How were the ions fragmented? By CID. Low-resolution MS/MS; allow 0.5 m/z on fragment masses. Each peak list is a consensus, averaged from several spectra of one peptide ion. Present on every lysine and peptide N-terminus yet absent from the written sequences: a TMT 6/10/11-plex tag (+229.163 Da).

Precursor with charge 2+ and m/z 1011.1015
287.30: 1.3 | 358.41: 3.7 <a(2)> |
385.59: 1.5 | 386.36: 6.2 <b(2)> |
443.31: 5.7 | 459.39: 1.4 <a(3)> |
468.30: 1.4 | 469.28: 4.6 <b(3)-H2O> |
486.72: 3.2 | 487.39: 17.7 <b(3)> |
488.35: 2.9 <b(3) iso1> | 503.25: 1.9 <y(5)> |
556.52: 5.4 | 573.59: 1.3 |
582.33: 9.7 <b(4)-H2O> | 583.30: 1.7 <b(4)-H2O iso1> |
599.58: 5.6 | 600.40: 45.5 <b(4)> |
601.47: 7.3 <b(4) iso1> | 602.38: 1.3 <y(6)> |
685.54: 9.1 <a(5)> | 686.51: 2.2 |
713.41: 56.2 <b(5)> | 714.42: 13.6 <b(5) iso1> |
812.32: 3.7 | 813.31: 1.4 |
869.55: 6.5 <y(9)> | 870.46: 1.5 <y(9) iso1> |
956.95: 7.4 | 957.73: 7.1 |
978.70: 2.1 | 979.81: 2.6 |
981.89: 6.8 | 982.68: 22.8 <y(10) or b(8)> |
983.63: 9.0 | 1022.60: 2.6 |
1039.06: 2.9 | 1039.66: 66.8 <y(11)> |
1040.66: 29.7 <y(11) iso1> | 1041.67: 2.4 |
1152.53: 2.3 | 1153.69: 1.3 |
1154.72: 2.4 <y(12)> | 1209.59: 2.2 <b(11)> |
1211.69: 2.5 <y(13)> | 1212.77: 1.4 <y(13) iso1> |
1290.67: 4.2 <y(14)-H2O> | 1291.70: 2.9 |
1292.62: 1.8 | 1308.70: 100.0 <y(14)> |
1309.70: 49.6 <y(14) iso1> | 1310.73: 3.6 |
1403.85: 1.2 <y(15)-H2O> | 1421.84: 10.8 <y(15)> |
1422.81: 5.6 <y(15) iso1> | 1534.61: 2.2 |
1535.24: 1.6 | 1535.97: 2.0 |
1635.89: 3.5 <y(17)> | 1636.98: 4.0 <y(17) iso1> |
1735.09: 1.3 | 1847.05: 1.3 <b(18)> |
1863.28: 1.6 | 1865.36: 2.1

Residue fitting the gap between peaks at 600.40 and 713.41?
The spacing of 113.01 matches leucine or isoleucine (L/I), whose residue mass is 113.08.

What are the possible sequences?
* GVTLIPGDGIGPLVTGAVR - 99%

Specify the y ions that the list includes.
y5, y6, y9, y11, y12, y13, y14, y15 and y17.